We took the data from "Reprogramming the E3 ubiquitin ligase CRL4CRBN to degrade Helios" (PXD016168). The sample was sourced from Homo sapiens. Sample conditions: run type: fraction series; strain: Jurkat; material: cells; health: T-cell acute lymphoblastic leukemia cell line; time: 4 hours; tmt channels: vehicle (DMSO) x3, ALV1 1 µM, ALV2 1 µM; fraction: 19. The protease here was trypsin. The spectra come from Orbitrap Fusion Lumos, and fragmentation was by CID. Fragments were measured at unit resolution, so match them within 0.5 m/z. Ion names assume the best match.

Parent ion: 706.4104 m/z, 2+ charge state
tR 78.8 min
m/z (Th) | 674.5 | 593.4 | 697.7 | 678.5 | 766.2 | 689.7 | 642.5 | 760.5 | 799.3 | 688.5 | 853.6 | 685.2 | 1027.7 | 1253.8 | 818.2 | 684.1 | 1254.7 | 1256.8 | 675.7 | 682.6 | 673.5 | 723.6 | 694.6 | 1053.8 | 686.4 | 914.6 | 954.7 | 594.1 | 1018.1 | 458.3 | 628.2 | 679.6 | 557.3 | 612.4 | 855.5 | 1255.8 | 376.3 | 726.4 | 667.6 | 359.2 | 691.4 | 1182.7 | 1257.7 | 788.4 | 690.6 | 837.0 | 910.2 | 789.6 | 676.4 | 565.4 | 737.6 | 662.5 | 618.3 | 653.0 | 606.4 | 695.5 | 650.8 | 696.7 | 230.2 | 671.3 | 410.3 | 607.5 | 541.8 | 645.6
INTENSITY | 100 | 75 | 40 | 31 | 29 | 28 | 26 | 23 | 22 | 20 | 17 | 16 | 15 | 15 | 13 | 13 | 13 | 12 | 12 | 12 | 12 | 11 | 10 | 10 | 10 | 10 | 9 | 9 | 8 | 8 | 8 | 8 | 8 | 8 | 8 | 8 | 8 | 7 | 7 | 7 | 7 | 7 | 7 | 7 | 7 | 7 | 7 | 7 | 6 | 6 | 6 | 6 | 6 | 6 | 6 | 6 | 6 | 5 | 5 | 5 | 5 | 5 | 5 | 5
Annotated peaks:
- b1, 359.2
- b2, 458.3
- b3, 557.3
- y5, 612.4
- prec-H2O(2+), 697.7
- y6, 726.4
- y7, 855.5
- b6, 914.6
- y8, 954.7
- b7, 1027.7
- y9, 1053.8
Hits: {"[+229.1629]-EVVENNLPLR": "90%"}
Formula: C59[13C]4H107N16[15N]O19; Theoretical neutral mass: 1410.8034 Da; Precursor error: +2.0 ppm; Explained intensity: 15%; Backbone bonds with an ion: 7 of 9; From protein: B-cell lymphoma 6 protein (BCL6, P41182); Measured neutral mass: 1410.806 Da